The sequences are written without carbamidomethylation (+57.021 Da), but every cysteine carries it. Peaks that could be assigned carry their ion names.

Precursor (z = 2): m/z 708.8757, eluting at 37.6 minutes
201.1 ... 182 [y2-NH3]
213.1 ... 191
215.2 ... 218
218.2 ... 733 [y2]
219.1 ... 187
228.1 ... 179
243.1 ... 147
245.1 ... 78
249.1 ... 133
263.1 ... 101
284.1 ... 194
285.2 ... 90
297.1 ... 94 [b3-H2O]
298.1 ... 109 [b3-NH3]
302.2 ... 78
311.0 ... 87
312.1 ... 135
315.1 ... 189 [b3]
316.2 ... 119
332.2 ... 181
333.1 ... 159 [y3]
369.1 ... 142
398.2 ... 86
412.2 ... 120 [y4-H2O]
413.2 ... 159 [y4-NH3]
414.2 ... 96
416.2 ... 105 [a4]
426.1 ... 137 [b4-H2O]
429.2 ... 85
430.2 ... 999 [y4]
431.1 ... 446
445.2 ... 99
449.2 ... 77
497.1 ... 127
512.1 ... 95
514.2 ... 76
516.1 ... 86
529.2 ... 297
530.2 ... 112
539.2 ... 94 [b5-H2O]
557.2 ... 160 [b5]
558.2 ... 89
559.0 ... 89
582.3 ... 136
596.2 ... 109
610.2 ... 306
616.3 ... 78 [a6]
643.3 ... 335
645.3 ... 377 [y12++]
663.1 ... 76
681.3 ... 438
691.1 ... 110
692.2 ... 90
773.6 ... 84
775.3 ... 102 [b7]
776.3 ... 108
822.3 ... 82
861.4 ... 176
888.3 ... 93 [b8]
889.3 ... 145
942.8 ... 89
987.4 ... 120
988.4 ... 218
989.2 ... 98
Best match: KADEISMLVPDAK 99%
Molecular formula: C61H105N15O21S; Monoisotopic mass: 1415.7330 Da; Error: +2.7 ppm; Cleavages seen: 8 of 12; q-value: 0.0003; Species: Bacillus subtilis

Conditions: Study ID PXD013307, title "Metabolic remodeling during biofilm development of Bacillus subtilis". Source organism: Bacillus subtilis subsp. subtilis NCIB 3610 = ATCC 6051 = DSM 10. Sample details: strain: NCIB 3610; material: pellicle biofilm cells; time: 32 h. Peptides were generated by digestion with trypsin. For these spectra the fragmentation method was HCD. Expect fragment mass errors of up to 0.5 m/z.